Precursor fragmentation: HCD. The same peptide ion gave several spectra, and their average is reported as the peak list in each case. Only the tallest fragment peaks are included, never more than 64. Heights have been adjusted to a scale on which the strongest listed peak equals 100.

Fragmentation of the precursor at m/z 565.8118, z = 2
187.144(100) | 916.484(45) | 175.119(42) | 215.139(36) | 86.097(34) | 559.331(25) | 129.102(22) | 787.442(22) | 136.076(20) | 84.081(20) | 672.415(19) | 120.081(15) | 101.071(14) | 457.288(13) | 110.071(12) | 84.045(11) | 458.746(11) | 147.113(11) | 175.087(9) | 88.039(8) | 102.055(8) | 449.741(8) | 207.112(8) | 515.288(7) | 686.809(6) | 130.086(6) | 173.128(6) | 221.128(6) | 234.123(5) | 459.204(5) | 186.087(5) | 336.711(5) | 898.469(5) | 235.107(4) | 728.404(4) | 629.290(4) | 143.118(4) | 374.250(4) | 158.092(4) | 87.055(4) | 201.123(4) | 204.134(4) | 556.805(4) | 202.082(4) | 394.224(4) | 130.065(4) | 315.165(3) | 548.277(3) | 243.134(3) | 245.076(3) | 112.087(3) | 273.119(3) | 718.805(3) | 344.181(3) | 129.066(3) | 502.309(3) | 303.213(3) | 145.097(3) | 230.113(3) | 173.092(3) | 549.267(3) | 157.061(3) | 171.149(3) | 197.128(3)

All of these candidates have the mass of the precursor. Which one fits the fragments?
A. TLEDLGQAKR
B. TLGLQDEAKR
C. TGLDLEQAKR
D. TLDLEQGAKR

A, peptide TLEDLGQAKR. Matched b and y ions stand at 15 for A, 7 for B, 6 for C and 8 for D.

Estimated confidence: very high, 99%
Ions assigned: 84.045 (imm(E-H2O)) | 84.081 (imm(K-NH3)) | 86.097 (imm(L/I)) | 88.039 (imm(D)) | 101.071 (imm(Q)) | 102.055 (imm(E)) | 112.087 (imm(R-NH3)) | 158.092 (y1-NH3) | 175.119 (y1) | 186.087 (internal-GQ) | 187.144 (a2) | 197.128 (b2-H2O) | 215.139 (b2) | 243.134 (internal-LE) | 245.076 (internal-ED) | 303.213 (y2) | 336.711 (y6 2+) | 344.181 (b3) | 374.250 (y3) | 394.224 (y7 2+) | 449.741 (y8-H2O 2+) | 458.746 (y8 2+) | 459.204 (b4) | 502.309 (y4) | 515.288 (y9 2+) | 556.805 (prec-H2O 2+) | 559.331 (y5) | 672.415 (y6) | 787.442 (y7) | 898.469 (y8-H2O) | 916.484 (y8)